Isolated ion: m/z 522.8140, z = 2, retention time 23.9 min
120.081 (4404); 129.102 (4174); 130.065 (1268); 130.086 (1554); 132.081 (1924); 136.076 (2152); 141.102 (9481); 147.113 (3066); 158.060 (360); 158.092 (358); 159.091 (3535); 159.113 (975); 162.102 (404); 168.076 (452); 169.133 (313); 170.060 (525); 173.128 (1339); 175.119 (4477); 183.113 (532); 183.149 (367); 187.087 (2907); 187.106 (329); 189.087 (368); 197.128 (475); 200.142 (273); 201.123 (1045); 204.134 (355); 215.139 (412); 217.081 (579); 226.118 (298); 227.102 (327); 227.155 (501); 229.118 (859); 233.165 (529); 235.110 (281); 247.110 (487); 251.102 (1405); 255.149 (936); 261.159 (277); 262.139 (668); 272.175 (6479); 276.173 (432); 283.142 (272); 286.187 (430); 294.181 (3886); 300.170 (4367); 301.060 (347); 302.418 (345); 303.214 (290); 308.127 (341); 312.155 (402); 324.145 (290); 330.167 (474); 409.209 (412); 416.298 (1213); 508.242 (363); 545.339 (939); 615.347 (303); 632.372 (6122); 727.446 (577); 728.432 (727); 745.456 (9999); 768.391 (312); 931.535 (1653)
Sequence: LWLSELKR - 99%
PTMs: none | Chemical formula: C49H81N13O12 | Precursor mass error: +0.7 ppm | Bond coverage: 7 of 7 | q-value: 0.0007 | Measured neutral mass: 1043.613 Da
Ions assigned: 158.09 y1-NH3+; 159.09 Imm-W; 173.13 internal-LS-CO; 175.12 y1+; 183.11 internal-LS-H2O; 189.09 internal-SE-CO; 201.12 internal-LS; 217.08 internal-SE; 272.18 a2+; 286.19 y2-NH3+; 300.17 b2+; 303.21 y2+; 312.16 internal-LSE-H2O; 330.17 internal-LSE; 416.30 y3+; 545.34 y4+; 615.35 y5-NH3+; 632.37 y5+; 727.45 y6-H2O+; 728.43 y6-NH3+; 745.46 y6+; 931.54 y7+

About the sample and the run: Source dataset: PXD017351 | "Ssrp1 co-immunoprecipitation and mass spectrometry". Sample: Mus musculus. The sample: strain: E14 embryonic stem cells; material: cells; treatment: control: 3HA tag only (empty pCAG-3HA); extract: anti-HA immunoprecipitation. The peptides come from proteins digested with trypsin. Fragmentation by HCD; spectra measured on Q Exactive.